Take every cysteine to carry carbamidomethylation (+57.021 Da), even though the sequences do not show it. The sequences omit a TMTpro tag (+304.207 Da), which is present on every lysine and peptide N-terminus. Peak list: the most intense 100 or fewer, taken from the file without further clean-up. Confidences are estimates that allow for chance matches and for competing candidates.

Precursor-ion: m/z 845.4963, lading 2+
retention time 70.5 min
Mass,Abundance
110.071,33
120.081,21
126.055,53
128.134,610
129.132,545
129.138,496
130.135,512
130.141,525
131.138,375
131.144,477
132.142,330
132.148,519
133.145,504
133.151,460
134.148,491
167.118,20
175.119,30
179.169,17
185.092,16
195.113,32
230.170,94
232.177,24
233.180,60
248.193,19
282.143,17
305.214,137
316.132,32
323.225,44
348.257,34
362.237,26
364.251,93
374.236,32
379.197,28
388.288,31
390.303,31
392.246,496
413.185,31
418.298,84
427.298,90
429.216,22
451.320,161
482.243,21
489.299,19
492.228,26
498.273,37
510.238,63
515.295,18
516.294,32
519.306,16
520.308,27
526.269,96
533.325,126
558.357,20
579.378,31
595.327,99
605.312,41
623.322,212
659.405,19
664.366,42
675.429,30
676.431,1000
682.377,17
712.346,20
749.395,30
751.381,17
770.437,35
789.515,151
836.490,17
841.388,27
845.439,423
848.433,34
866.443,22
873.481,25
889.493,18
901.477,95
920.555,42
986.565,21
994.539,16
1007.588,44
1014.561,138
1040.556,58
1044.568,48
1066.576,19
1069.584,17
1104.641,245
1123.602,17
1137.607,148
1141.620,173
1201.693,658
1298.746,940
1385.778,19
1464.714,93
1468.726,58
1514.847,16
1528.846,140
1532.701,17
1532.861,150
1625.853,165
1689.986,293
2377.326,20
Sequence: SPPPSMLPQK
Confidence in the match: 99%
Modifications: only the fixed ones
Formula: C64[13C]14H130N14[15N]4O20S
Share of listed intensity explained: 79%
Cleavages seen: 9 of 9
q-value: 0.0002
From protein: Receptor-type tyrosine-protein phosphatase zeta (Ptprz1, Q62656)
Species: Rattus norvegicus
Neutral mass: 1688.978 Da
Interpreted peaks: 451.320 [y1+ +K] | 579.378 [y2+ +Q] | 676.431 [y3+ +P] | 789.515 [y4+ +L] | 920.555 [y5+ +M] | 1007.588 [y6+ +S] | 1104.641 [y7+ +P] | 1201.693 [y8+ +P] | 1298.746 [y9+ +P] | 392.246 [b1+ +S] | 489.299 [b2+ +P] | 770.437 [b5+ +PPS] | 901.477 [b6+ +M] | 1014.561 [b7+ +L] | 659.405 [y3-NH3+] | 364.251 [a1+] | 558.357 [a3+] | 873.481 [a6+] | 986.565 [a7+] | 836.490 [precursor-H2O++] | 1689.986 [precursor+] | 167.118 [internal-PP-CO] | 185.092 [internal-PS] | 195.113 [internal-PP] | 282.143 [internal-PPS] | 316.132 [internal-PSM] | 379.197 [internal-PPPS] | 413.185 [internal-PPSM] | 429.216 [internal-PSML] | 510.238 [internal-PPPSM] | 526.269 [internal-PPSML] | 623.322 [internal-PPPSML] | 305.214 [intact tag] | 128.134 [reporter] | 129.132 [reporter] | 129.138 [reporter] | 130.135 [reporter] | 130.141 [reporter] | 131.138 [reporter] | 131.144 [reporter] | 132.142 [reporter] | 132.148 [reporter] | 133.145 [reporter] | 133.151 [reporter] | 134.148 [reporter]

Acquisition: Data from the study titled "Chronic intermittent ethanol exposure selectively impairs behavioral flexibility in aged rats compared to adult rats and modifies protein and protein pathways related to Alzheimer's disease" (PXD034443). Organism of origin: Rattus norvegicus. Experimental condition: material: hippocampus; time: aged (70 weeks old at start); tmt mix: ethanol gavage and water gavage rats; fraction: 22. Enzymatic digestion was performed using trypsin. Source instrument: Q Exactive HF.